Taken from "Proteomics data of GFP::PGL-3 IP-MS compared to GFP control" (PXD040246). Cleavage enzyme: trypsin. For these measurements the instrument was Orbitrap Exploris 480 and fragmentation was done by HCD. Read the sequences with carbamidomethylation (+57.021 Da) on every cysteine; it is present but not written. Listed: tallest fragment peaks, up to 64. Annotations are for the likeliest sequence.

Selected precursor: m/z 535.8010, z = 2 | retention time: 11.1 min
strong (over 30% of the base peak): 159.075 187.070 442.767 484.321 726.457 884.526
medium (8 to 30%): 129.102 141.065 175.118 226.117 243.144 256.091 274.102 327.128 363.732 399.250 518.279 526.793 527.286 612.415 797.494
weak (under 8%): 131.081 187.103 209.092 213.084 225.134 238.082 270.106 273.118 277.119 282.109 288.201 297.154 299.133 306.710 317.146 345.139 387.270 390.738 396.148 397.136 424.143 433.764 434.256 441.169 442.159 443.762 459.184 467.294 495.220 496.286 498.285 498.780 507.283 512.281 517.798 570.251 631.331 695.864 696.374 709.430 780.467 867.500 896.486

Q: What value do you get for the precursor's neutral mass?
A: A neutral mass of 1069.587 Da follows from (m/z − 1.00728) × 2.

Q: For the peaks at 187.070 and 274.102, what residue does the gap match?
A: The gap amounts to 87.032; the matching residue is serine (S) at residue mass 87.032.

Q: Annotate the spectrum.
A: 175.118 y1+ +R | 288.201 y2+ +L | 387.270 y3+ +V | 484.321 y4+ +P | 612.415 y5+ +K | 306.710 y5++ | 726.457 y6+ +N | 363.732 y6++ | 797.494 y7+ +A | 399.250 y7++ | 884.526 y8+ +S | 442.767 y8++ | 507.283 y9++ +E | 187.070 b2+ +GE | 274.102 b3+ +S | 345.139 b4+ +A | 459.184 b5+ +N | 896.486 b9+ | 467.294 y4-NH3+ | 709.430 y6-NH3+ | 780.467 y7-NH3+ | 390.738 y7-NH3++ | 867.500 y8-NH3+ | 433.764 y8-H2O++ | 434.256 y8-NH3++ | 498.285 y9-H2O++ | 256.091 b3-H2O+ | 327.128 b4-H2O+ | 441.169 b5-H2O+ | 442.159 b5-NH3+ | 570.251 b6-NH3+ | 159.075 a2+ | 317.146 a4+ | 526.793 precursor-H2O++ | 527.286 precursor-NH3++ | 243.144 internal-NK | 273.118 internal-SAN

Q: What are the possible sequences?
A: GESANKPVLR (prob. 0.99)